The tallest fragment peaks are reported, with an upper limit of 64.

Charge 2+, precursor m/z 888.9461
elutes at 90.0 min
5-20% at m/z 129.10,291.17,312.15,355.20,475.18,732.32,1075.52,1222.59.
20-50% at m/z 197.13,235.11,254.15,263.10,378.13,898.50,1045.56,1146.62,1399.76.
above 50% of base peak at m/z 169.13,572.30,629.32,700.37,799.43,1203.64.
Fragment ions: 291.17 (y3); 572.30 (y6); 629.32 (y7); 700.37 (y8); 799.43 (y9); 898.50 (y10); 1045.56 (y11); 1146.62 (y12); 1203.64 (y13); 1399.76 (y15); 263.10 (b2); 378.13 (b3); 475.18 (b4); 732.32 (b7); 129.10 (y1-H2O); 235.11 (a2); 169.13 (internal PV-CO); 197.13 (internal PV); 254.15 (internal PVG); 312.15 (internal DPV); 355.20 (internal PVGT)
Potential peptides:
1. DFDPVGTFVVAGPPSSGK | near certain, 99%
Elemental formula: C81H121N19O26; Precursor error: +2.6 ppm; Share of listed intensity explained: 97%; Bond coverage: 12 of 17; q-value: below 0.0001

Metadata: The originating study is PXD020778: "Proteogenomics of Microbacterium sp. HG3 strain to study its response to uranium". The biological source of the sample is Microbacterium sp. Experimental condition: strain: HG3. Digest: trypsin. The mass spectrometer used for acquisition was Q Exactive HF.